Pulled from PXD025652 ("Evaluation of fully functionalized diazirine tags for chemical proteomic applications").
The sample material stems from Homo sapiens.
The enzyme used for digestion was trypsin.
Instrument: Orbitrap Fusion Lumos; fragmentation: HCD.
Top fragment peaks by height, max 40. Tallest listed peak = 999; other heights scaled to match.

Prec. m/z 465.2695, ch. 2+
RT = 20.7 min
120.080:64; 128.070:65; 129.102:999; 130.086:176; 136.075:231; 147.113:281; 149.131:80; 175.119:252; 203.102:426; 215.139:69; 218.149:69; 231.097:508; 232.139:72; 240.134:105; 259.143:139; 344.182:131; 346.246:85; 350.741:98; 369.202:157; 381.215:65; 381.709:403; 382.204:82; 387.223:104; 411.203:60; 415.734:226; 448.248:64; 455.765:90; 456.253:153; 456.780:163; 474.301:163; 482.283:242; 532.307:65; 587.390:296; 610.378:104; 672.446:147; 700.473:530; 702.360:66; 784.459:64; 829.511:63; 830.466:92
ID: VGYKLHGR
P(correct): 99%
Lower-ranked matches: nothing close
Modified residues: none
Calculated monoisotopic mass: 928.5243 Da
Precursor error: +0.2 ppm
Bonds covered: 7 of 7
Source protein: GrpE protein homolog 1, mitochondrial (GRPEL1, Q9HAV7)
Peak labels:
| m/z | ion |
|---|---|
| 129.10 | a2 |
| 136.08 | imm. Y |
| 175.12 | y1 |
| 232.14 | y2 |
| 369.20 | y3 |
| 387.22 | y6^2+ |
| 415.73 | y7^2+ |
| 448.25 | b4 |
| 482.28 | y4 |
| 610.38 | y5 |
| 830.47 | y7 |